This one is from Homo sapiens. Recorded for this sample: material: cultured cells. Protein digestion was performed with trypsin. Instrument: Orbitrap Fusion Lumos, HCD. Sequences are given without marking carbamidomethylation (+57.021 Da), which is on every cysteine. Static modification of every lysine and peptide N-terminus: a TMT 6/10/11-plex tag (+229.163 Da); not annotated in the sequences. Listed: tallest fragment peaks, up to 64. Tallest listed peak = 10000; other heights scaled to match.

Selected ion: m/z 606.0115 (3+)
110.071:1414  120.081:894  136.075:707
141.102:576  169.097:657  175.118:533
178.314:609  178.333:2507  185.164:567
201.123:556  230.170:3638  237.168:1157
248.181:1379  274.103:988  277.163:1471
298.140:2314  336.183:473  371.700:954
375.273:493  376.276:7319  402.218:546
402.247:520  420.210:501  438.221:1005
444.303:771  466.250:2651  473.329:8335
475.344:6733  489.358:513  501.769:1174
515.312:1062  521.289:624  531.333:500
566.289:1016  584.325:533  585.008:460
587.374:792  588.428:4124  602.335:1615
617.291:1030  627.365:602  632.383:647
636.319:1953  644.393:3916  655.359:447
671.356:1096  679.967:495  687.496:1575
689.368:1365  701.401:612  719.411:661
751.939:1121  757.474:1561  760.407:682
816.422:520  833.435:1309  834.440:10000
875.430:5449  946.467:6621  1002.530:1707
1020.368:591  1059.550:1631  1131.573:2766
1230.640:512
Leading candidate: GDLSSADAILGNPK (prob. 99%)
PTMs: only the fixed ones
Molecular formula: C73[13C]8H136N18[15N]2O26
Calculated mass: 1815.0144 Da
Precursor mass error: -0.9 ppm
Intensity explained: 43%
Bonds covered: 11 of 13
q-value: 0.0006
Protein match: Hemoglobin fetal subunit beta (P02081)
Protein positions: 45-58
Protein's organism: Bos taurus
Measured neutral mass: 1815.013 Da
Peptide ends: one end was not made by the enzyme
Ions assigned:
y1 +K 376.276
y2 +P 473.329
y2 2+ 237.168
y3 +N 587.374
y4 +G 644.393
y5 +L 757.474
b2 +GD 402.218
b4 +LS 602.335
b5 +S 689.368
b6 +A 760.407
b7 +D 875.430
b8 +A 946.467
b9 +I 1059.550
y4-NH3 627.365
b4-H2O 584.325
b5-H2O 671.356
SAD internal 274.103
tag ion 230.170